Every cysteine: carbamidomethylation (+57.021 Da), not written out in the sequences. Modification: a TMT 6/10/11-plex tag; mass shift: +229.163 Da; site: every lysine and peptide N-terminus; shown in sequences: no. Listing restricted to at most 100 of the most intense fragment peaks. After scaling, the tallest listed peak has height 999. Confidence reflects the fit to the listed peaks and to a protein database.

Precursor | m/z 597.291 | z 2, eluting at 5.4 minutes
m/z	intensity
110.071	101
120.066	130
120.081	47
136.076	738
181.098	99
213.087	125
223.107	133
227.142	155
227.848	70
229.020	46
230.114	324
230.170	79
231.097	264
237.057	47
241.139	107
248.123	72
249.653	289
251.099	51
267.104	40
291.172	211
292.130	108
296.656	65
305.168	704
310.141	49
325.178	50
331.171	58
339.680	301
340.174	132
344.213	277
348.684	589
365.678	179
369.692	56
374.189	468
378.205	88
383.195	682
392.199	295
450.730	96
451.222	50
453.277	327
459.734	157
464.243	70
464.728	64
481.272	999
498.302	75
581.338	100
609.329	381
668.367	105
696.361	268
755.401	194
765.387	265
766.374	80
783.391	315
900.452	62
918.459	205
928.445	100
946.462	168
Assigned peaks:
m/z 110.07: immonium H
m/z 120.07: y1
m/z 136.08: immonium Y
m/z 230.11: y2-H2O
m/z 230.17: whole tag
m/z 231.10: y2-NH3
m/z 248.12: y2
m/z 292.13: int. YQ
m/z 339.68: b4-H2O++
m/z 340.17: b4-NH3++
m/z 344.21: b1
m/z 348.68: b4++
m/z 383.20: b5-H2O++
m/z 392.20: b5++
m/z 453.28: a2
m/z 464.24: b2-NH3
m/z 464.73: b6-H2O++
m/z 481.27: b2
m/z 581.34: a3
m/z 609.33: b3
m/z 668.37: a4
m/z 696.36: b4
m/z 755.40: a5
m/z 765.39: b5-H2O
m/z 766.37: b5-NH3
m/z 783.39: b5
m/z 918.46: a6
m/z 928.45: b6-H2O
m/z 946.46: b6
Leading candidate: NHQSSYQT
Match probability: 99%
Could also be: -
Formula: C47[13C]4H77N14[15N]O18
Share of listed intensity explained: 68%
Backbone bonds with an ion: 7 of 7
Protein match: Serum paraoxonase/arylesterase 1 (PON1, P27169)
Observed mass: 1192.567 Da
Residues the ladder does not order: none

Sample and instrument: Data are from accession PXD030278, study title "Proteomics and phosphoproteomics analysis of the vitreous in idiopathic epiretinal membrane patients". The specimen is from Homo sapiens. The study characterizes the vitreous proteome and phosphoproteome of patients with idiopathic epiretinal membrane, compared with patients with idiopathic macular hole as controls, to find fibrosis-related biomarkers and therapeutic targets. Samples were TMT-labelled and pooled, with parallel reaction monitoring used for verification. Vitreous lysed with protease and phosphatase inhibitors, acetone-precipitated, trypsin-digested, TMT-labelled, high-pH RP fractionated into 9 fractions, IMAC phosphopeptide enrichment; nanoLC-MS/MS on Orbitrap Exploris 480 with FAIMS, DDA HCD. Experimental condition: material: vitreous humor. Cleaved with trypsin. Spectra were recorded on Orbitrap Exploris 480 using HCD fragmentation.